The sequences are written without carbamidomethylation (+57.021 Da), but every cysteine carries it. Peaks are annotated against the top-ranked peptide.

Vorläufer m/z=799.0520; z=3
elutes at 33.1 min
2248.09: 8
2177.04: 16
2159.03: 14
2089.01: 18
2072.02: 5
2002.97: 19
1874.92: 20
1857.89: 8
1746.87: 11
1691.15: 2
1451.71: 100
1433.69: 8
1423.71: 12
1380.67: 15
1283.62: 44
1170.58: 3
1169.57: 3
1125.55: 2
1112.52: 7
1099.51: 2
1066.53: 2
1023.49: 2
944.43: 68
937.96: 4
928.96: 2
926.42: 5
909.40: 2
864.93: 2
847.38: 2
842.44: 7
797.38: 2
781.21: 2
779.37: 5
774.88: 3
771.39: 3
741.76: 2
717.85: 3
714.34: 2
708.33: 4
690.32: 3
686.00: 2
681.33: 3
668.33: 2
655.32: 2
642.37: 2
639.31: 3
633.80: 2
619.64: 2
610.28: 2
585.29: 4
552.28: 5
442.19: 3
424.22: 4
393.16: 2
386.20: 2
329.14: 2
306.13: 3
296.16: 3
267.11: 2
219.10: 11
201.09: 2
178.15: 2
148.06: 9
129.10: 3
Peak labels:
148.06,y1
201.09,y2-H2O
219.10,y2
296.16,int PPT
306.13,y3
329.14,int AGEA
386.20,b4
393.16,y4
424.22,int PPTQ
442.19,int PTEN
552.28,int PPTQQ
585.29,b12(2+)
610.28,int PTENPA
633.80,b13-NH3(2+)
639.31,int PPTQQS
717.85,b15-NH3(2+)
771.39,b8
774.88,b16(2+)
842.44,b9
847.38,y8
864.93,b18-H2O(2+)
926.42,y9-H2O
928.96,b19-H2O(2+)
937.96,b19(2+)
944.43,y9
1112.52,y11
1169.57,b12
1170.58,b12 iso1
1283.62,b13
1380.67,b14
1423.71,a15
1433.69,b15-H2O
1451.71,b15
1746.87,b18
1857.89,b19-NH3
1874.92,b19
2002.97,b20
2072.02,b21-H2O
2159.03,b22-H2O
2177.04,b22
2248.09,b23
Peptide call: GKEAKAGEAPTENPAPPTQQSSAE (prob. 99%)
Modified residues: none
Chemical formula: C99H159N29O40
Monoisotopic mass: 2394.1299 Da
Error: +1.8 ppm
Matched intensity: 87%
Cleavages seen: 14 of 23
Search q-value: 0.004
Species: Homo sapiens
Order not fixed by the main ion series: G1-A4, K5-E8, P10-E12, P17-T18

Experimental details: Sample source (organism): Homo sapiens. Protease: none. Data were collected on Orbitrap Fusion Lumos.